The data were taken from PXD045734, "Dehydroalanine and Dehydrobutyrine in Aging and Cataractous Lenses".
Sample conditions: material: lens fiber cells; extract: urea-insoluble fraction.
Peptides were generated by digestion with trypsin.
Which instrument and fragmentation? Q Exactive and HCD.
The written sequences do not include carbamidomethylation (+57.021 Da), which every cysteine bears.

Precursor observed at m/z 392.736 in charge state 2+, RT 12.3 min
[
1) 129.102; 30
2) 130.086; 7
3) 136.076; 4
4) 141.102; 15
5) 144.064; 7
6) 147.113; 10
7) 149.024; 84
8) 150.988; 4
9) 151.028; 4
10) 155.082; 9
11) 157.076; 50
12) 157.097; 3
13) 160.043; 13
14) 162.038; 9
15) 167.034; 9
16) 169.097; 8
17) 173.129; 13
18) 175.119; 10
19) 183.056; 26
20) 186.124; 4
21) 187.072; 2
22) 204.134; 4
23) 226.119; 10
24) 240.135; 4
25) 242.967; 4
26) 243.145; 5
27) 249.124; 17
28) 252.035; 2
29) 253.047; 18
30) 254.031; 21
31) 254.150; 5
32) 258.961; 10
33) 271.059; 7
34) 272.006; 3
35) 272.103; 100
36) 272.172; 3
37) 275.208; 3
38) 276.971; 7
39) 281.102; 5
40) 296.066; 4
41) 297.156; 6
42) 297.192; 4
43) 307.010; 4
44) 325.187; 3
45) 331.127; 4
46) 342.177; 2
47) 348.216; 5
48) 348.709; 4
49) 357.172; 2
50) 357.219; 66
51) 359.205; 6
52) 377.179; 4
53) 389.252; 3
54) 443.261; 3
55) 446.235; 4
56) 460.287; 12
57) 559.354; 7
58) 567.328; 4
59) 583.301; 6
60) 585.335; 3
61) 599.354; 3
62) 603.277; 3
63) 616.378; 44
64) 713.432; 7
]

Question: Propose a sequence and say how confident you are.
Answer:
* APGVANKK	confident

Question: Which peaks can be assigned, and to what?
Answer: 129.102 = y1-H2O | 130.086 = y1-NH3 | 141.102 = a2 | 147.113 = y1 | 169.097 = b2 | 226.119 = b3 | 254.150 = int. PGV | 275.208 = y2 | 297.192 = a4 | 325.187 = b4 | 342.177 = int. GVAN | 348.709 = y7-NH3^2+ | 357.219 = y7^2+ | 389.252 = y3 | 443.261 = y4-NH3 | 460.287 = y4 | 559.354 = y5 | 567.328 = int. PGVANK | 599.354 = y6-NH3 | 616.378 = y6 | 713.432 = y7

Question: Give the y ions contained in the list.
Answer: y1, y2, y3, y4, y5, y6 and y7.

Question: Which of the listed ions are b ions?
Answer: b2, b3 and b4.

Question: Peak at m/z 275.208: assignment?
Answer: The ion observed at m/z 275.208 is y2. It represents the last 2 residues (KK), charge 1+.

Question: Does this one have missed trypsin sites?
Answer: The enzyme failed to cut after K7, giving a count of 1.